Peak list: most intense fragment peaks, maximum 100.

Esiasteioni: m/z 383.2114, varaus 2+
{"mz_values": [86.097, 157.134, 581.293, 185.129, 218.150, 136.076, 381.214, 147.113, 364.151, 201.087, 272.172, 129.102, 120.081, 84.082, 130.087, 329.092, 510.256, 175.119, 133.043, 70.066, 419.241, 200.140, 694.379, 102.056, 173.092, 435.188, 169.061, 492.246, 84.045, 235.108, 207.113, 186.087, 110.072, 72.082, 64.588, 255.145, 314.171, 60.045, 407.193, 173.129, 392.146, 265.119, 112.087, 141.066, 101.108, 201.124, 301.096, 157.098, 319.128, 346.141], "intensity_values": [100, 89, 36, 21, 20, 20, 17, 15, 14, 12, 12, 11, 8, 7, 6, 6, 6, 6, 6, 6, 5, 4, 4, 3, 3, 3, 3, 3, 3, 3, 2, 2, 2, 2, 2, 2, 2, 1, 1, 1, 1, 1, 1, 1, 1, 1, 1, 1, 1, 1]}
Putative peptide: ALAEYAK
ID confidence: 99%
Chemical formula: C35H56N8O11
Monoisotopic mass: 764.4069 Da
Mass error: +1.8 ppm
Explained intensity: 85%
Bonds covered: 6 of 6
Residues whose order the peaks leave open: none
Peak labels:
m/z 147.113: y1
m/z 218.150: y2
m/z 381.214: y3
m/z 510.256: y4
m/z 581.293: y5
m/z 694.379: y6
m/z 185.129: b2
m/z 129.102: y1-H2O
m/z 130.087: y1-NH3
m/z 200.140: y2-H2O
m/z 201.124: y2-NH3
m/z 492.246: y4-H2O
m/z 157.134: a2
m/z 173.092: int(AE-CO)
m/z 201.087: int(AE)
m/z 207.113: int(YA-CO)
m/z 235.108: int(YA)
m/z 314.171: int(LAE)
m/z 346.141: int(AEY-H2O)
m/z 364.151: int(AEY)
m/z 435.188: int(AEYA)
m/z 84.045: imm(E-H2O)
m/z 84.082: imm(K-NH3)
m/z 86.097: imm(L/I)
m/z 101.108: imm(K)
m/z 102.056: imm(E)
m/z 136.076: imm(Y)

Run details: Enzyme: trypsin. Fragmentation technique: HCD.